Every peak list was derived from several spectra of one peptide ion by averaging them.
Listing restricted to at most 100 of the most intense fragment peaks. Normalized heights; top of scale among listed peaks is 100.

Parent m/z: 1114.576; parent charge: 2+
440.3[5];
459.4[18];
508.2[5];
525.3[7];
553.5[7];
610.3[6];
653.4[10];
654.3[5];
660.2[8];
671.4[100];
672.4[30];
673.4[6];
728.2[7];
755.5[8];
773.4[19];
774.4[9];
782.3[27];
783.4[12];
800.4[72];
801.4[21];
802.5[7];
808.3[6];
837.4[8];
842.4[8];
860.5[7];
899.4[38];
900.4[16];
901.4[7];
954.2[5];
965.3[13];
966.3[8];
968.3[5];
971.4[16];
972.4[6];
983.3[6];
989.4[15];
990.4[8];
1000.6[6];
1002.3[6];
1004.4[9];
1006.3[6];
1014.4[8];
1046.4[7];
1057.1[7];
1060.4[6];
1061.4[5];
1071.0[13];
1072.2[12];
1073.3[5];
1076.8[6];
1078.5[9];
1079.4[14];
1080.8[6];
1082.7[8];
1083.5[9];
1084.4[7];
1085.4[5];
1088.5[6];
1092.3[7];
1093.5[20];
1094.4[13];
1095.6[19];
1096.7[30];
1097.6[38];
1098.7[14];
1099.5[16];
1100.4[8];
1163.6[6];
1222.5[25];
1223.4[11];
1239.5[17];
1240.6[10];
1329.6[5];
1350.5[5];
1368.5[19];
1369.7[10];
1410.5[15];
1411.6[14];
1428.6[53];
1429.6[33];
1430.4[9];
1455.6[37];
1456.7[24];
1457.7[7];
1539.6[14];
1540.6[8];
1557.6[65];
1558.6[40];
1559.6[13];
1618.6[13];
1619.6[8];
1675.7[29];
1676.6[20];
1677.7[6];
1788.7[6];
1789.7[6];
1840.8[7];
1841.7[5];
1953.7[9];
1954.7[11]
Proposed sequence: LLAAALGYSEQPDVEPDALQK
How sure: high, 99%
PTMs: none
Molecular formula: C99H158N24O34
Calculated mass: 2227.1372 Da
Share of listed intensity explained: 71%
Cleavages seen: 13 of 20
Order taken from the database: L1-A5, Q11-P12, P16-D17, Q20-K21
Explained peaks:
- b5, 440.3
- y4, 459.4
- a6, 525.3
- b6, 553.5
- b7, 610.3
- y6-H2O, 653.4
- y6, 671.4
- y6 iso1, 672.4
- y13^2+, 728.2
- b8-H2O, 755.5
- b8, 773.4
- b8 iso1, 774.4
- y7-H2O, 782.3
- y7-H2O iso1, 783.4
- y7, 800.4
- y7 iso1, 801.4
- b9-H2O, 842.4
- b9, 860.5
- y8, 899.4
- y8 iso1, 900.4
- b10-H2O, 971.4
- b10-H2O iso1, 972.4
- b10, 989.4
- b10 iso1, 990.4
- y9, 1014.4
- y10-H2O, 1093.5
- y10-H2O iso1, 1094.4
- b11-H2O, 1099.5
- b11-H2O iso1, 1100.4
- y11-NH3, 1222.5
- y11-NH3 iso1, 1223.4
- y11, 1239.5
- y11 iso1, 1240.6
- b13, 1329.6
- y12-H2O, 1350.5
- y12, 1368.5
- y12 iso1, 1369.7
- b14, 1428.6
- b14 iso1, 1429.6
- y13, 1455.6
- y13 iso1, 1456.7
- b15-H2O, 1539.6
- b15-H2O iso1, 1540.6
- b15, 1557.6
- b15 iso1, 1558.6
- y14, 1618.6
- y14 iso1, 1619.6
- y15, 1675.7
- y15 iso1, 1676.6
- y16, 1788.7
- y16 iso1, 1789.7
- b18, 1840.8
- b19, 1953.7
- b19 iso1, 1954.7

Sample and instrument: The sample was taken from Rattus norvegicus. The technique used to fragment the peptides was CID. Low-resolution MS/MS; allow 0.5 m/z on fragment masses.